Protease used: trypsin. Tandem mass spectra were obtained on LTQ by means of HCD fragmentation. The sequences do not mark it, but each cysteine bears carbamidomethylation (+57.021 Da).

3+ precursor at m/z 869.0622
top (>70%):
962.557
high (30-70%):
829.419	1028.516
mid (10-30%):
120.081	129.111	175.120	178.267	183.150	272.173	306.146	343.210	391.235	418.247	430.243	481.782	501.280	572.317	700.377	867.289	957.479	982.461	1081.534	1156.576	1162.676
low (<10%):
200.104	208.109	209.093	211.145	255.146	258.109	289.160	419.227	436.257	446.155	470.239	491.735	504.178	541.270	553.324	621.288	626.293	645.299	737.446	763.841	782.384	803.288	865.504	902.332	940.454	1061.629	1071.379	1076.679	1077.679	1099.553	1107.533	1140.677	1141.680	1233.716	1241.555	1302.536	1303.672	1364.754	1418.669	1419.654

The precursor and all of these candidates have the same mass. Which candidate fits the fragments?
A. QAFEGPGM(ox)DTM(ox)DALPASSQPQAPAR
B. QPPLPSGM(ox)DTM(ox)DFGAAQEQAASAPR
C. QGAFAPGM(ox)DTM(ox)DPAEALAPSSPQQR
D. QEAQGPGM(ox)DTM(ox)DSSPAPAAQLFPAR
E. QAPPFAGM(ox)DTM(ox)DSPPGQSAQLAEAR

The answer is QPPLPSGM(ox)DTM(ox)DFGAAQEQAASAPR, option B. Compare the matched b and y ions: 3 for A, 15 for B, 1 for C, 3 for D and 3 for E.

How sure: very strong, 99%
Explained peaks:
ion	m/z
y1	175.120
y2	272.173
y3	343.210
y4	430.243
y5	501.280
y6	572.317
y7	700.377
y8	829.419
y9	957.479
y10	1028.516
y11	1099.553
y12	1156.576
y14	1418.669
b4	436.257
b12	1302.536
y2-NH3	255.146
y9-NH3	940.454
y9-H2O++	470.239
y11-H2O	1081.534
y11-H2O++	541.270
b2-H2O	208.109
b2-NH3	209.093
b3-NH3	306.146
b4-H2O	418.247
b4-NH3	419.227
int(PL-CO)	183.150
int(AQ)	200.104
int(PL)	211.145
int(QE)	258.109
int(PSGM(ox)D)	504.178
immonium F	120.081
Probable second peptide in the scan: QREPDGVAEVCMATVPQALHAAVR, 3+, precursor 869.11. Ions: y5 553.324, b5 626.293, y7 737.446, b7 782.384, y8 865.504, y9 962.557, b9 982.461, y10 1061.629, y11 1162.676, y12 1233.716, y13 1364.754